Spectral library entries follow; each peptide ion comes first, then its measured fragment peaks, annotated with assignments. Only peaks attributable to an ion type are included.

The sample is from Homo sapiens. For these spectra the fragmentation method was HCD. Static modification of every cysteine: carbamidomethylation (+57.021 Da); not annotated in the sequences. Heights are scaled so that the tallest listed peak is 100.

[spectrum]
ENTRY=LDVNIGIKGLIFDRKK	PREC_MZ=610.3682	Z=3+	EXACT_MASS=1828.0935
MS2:
120.080 (100) immonium F
129.102 (87) y1-H2O
976.588 (54) y8
229.117 (48) b2
693.400 (37) y5
800.995 (36) y14++
431.308 (35) y3
751.962 (33) y13++ M+1
751.461 (29) y13++
130.086 (28) y1-NH3
201.122 (28) a2
806.487 (28) y6
637.898 (27) y11++
147.112 (26) y1
552.848 (24) y9++
1104.679 (20) y9
329.145 (11) internal DVN
858.507 (10) y15++
Probability correct: 0.99

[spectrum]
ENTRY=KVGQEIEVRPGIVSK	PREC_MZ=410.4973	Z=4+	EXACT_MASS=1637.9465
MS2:
542.301 (100) b5
129.104 (97) y1-H2O
234.148 (75) y2
492.802 (71) y9++
428.280 (34) y8++
147.115 (34) y1
525.277 (33) b5-NH3
413.256 (27) b4
396.230 (27) b4-NH3
130.088 (25) y1-NH3
216.137 (24) y2-H2O
333.218 (23) y3
315.134 (22) internal GQE
483.797 (21) y9-H2O++
600.380 (20) y6
524.287 (20) b5-H2O
560.321 (19) b10-NH3++
514.307 (19) a5
549.346 (16) y10++
228.174 (14) b2
385.223 (14) internal EVR
186.090 (12) internal GQ
215.142 (9) y4-NH3++
285.196 (8) b3
414.206 (8) internal VGQE
285.159 (7) internal VGQ
258.112 (7) internal QE
Probability correct: 0.99

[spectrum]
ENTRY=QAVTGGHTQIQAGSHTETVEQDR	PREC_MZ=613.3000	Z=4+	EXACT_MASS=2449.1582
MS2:
718.014 (100) y20+++
609.049 (89) precursor-NH3++++
608.799 (88) precursor-H2O++++
720.830 (59) y13-NH3++
665.312 (57) y12++
977.464 (51) y8
876.421 (47) y7
110.073 (43) immonium H
684.327 (41) y19+++
747.368 (41) y6
785.885 (40) y14++
646.316 (30) y5
172.110 (29) a2
900.943 (28) y16++ M+1
751.038 (26) y21+++
678.327 (25) b20+++
175.121 (24) y1
547.255 (23) y4
431.717 (23) b9-H2O++
900.435 (22) y16++
557.766 (21) y9++
282.148 (20) b3-NH3
720.339 (19) y13-H2O++
383.196 (18) b4-NH3
182.095 (17) b2-H2O
863.419 (17) b9-NH3
200.105 (17) b2
548.760 (17) y9-H2O++
656.310 (17) y12-H2O++
418.209 (16) y3
841.406 (13) y15-NH3++
317.161 (9) b7-H2O++
183.079 (9) b2-NH3
729.841 (9) y13++ M+1
729.340 (9) y13++
891.437 (9) y16-H2O++
195.089 (8) internal GH
353.161 (8) internal TGGH
Probability correct: 0.99

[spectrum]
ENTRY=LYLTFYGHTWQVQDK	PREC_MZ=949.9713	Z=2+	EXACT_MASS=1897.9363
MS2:
249.158 (100) a2
277.153 (77) b2
136.075 (74) immonium Y
1098.529 (35) y9
489.264 (31) y4
262.138 (29) y2
904.447 (28) y7
373.169 (27) y3-NH3
803.399 (26) y6
1261.589 (26) y10
372.186 (25) y3-H2O
344.195 (22) internal LTF-H2O
110.071 (20) immonium H
360.190 (20) internal YLT-H2O
1041.504 (17) y8
147.112 (17) y1
390.195 (15) y3
129.102 (14) y1-H2O
120.080 (14) immonium F
1509.712 (14) y12
130.086 (13) y1-NH3
215.138 (12) internal LT
473.274 (12) b4-H2O
1409.663 (12) y11 M+1
1408.662 (12) y11
617.323 (12) y5
600.297 (12) y5-NH3
221.127 (11) internal TF-CO
244.091 (8) internal QD
390.238 (8) b3
378.201 (8) internal YLT
755.347 (8) y12++
195.087 (7) internal GH
249.122 (7) internal TF
362.207 (6) internal LTF
1023.497 (6) y8-H2O
1080.512 (6) y9-H2O
995.496 (6) b8
343.160 (5) internal VQD
416.191 (5) internal TWQ
599.313 (5) y5-H2O
1244.561 (5) y10-NH3
811.901 (5) y13++
231.112 (5) internal TF-H2O
228.133 (5) internal QV
746.340 (5) y12-H2O++
Probability correct: 0.99